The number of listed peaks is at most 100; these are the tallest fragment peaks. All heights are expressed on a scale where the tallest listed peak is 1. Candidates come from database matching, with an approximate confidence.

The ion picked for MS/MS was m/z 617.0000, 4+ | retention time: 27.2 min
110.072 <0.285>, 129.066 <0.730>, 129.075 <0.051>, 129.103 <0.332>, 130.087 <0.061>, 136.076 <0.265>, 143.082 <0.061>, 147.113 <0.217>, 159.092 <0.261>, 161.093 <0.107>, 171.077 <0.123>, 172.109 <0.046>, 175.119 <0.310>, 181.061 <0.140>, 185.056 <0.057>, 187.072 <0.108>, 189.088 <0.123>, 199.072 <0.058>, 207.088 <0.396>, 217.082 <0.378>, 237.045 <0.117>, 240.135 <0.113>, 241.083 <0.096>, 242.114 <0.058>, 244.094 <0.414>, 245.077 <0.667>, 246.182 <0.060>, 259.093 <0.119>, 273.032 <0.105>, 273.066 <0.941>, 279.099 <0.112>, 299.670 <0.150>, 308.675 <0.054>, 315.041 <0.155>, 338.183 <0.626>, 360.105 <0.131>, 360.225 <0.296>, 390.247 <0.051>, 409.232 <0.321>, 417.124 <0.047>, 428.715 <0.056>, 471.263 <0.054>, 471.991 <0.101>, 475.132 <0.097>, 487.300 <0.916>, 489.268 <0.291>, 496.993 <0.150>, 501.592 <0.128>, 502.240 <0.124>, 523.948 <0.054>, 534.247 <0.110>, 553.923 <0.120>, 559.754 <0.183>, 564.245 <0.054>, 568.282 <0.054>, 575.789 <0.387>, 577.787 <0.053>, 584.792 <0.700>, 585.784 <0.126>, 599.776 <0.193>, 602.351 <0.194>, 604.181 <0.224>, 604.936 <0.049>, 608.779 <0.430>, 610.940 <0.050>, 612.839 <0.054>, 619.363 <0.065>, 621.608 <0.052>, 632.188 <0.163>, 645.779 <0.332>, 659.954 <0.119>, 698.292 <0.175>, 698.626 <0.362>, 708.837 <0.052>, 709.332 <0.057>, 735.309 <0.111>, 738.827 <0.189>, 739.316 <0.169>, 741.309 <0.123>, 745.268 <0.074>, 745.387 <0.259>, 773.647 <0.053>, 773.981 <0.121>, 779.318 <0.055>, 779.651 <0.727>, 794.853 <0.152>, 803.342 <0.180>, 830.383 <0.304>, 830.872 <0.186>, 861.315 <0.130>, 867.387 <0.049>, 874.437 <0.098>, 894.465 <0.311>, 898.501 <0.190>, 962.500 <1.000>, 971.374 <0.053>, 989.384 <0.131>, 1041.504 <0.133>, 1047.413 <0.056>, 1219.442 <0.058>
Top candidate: GADEDDEKEWGDDEEEQ[Deamidated]PSKR (0.90)
Modifications: deamidation on Q17 | Molecular formula: C99H145N27O47 | Mass error: -3.1 ppm | Intensity explained: 30% | Protein: Spliceosome associated factor 3, U4/U6 recycling protein (SART3, Q15020) | Species: Homo sapiens | Precursor neutral mass: 2463.971 Da | Order not shown by the fragments: G1-A2, E9-W10, G11-D12, S19-K20
Assignments: 129.066 -> b2, 159.092 -> imm. W, 175.119 -> y1, 244.094 -> b3, 299.670 -> y5-H2O++, 308.675 -> y5++, 360.105 -> int. DED, 390.247 -> y3, 417.124 -> int. GDDE, 428.715 -> y7-H2O++, 475.132 -> int. DEDD, 487.300 -> y4, 502.240 -> y8++, 559.754 -> y9++, 621.608 -> y15+++, 645.779 -> y11++, 659.954 -> y16+++, 698.292 -> y17+++, 698.626 -> y17+++ 13C, 741.309 -> y18+++, 745.387 -> y6, 779.651 -> y19+++, 803.342 -> y13++, 867.387 -> y14++, 874.437 -> y7

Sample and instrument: organism=Homo sapiens. enzyme=trypsin. For these spectra the fragmentation method was HCD.